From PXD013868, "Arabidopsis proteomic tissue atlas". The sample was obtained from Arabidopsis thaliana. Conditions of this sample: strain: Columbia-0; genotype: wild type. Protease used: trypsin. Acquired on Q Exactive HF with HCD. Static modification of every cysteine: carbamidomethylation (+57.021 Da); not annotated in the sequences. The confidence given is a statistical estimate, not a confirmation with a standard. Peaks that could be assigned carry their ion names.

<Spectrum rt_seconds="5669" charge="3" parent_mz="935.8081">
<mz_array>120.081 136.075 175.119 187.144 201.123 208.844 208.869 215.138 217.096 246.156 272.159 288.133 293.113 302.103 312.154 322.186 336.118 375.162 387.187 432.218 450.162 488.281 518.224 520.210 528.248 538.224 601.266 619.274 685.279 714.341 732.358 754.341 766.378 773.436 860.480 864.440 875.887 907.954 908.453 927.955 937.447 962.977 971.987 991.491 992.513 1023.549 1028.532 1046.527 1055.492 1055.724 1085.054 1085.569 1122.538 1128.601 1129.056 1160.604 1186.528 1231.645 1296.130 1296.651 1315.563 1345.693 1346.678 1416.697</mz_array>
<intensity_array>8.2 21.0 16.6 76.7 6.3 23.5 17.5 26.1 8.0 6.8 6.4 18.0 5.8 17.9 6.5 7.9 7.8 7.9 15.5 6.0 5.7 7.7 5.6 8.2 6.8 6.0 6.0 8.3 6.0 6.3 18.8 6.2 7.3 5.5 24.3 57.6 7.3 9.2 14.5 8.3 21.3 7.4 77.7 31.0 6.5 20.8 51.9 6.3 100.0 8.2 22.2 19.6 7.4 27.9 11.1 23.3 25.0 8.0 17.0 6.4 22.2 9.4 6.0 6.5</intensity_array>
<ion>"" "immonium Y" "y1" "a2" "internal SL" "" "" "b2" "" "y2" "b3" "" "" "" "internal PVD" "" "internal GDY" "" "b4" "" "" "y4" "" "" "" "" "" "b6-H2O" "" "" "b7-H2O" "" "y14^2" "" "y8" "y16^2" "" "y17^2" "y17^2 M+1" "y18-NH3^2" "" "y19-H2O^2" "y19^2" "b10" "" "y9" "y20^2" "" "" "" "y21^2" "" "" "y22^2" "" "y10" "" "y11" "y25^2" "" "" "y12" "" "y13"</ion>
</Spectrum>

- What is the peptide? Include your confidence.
  - TIGDYSLLAGSPVDANAHYSTALELAR [secure, 99%]
Likely interfering peptide: FSASYEMPGFLM[Oxidation]SEMK [z=2] - b6 685.28 | y9 1055.49 | y10 1186.53 | y11 1315.56